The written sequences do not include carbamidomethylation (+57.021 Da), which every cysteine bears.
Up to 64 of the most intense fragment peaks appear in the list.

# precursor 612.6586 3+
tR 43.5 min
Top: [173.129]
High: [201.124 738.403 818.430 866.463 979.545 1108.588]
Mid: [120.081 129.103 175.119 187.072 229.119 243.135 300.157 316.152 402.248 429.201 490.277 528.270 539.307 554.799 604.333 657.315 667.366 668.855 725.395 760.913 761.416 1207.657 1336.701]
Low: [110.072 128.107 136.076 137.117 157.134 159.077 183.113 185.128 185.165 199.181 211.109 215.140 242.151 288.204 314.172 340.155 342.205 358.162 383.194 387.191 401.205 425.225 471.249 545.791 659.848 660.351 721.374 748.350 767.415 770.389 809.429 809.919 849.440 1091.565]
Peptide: TVN(+0.98)ALEVELQAQHNLR (prob. 99%)
Modified residues: deamidation on N3; Formula: C78H130N24O27; Theoretical neutral mass: 1834.9537 Da; Bond coverage: 14 of 15; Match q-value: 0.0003; Observed mass: 1834.954 Da
Explained peaks:
immonium H	110.072
AL-CO internal	157.134
N(+0.98)A-CO internal	159.077
a2	173.129
y1	175.119
b2-H2O	183.113
AL internal	185.128
N(+0.98)A internal	187.072
b2	201.124
EV-H2O internal	211.109
LE-CO internal	215.140
EV internal	229.119
LQ internal	242.151
LE internal	243.135
y2	288.204
N(+0.98)AL internal	300.157
ALE internal	314.172
b3	316.152
LEV internal	342.205
EVE internal	358.162
b4	387.191
y3	402.248
y7-NH3++	425.225
N(+0.98)ALE internal	429.201
LEVE internal	471.249
y8++	490.277
y4	539.307
y9-H2O++	545.791
y9++	554.799
y10++	604.333
y11-H2O++	659.848
y11-H2O++ 13C	660.351
y5	667.366
y11++	668.855
y6-NH3	721.374
y12++	725.395
y6	738.403
y13++	760.913
y13++ 13C	761.416
y14-H2O++	809.429
y14-NH3++	809.919
y14++	818.430
y7-NH3	849.440
y7	866.463
y8	979.545
y9-NH3	1091.565
y9	1108.588
y10	1207.657
y11	1336.701

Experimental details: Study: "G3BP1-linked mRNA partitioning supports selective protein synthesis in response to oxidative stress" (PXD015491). The sample was taken from Homo sapiens. Sample details: strain: PC-3; material: cells; extract: streptavidin pull-down of APEX-biotinylated proteins; silac mix: light empty-vector APEX control and heavy APEX-G3BP1. Digestion of the proteins employed trypsin. These are HCD spectra acquired on Orbitrap Fusion Lumos.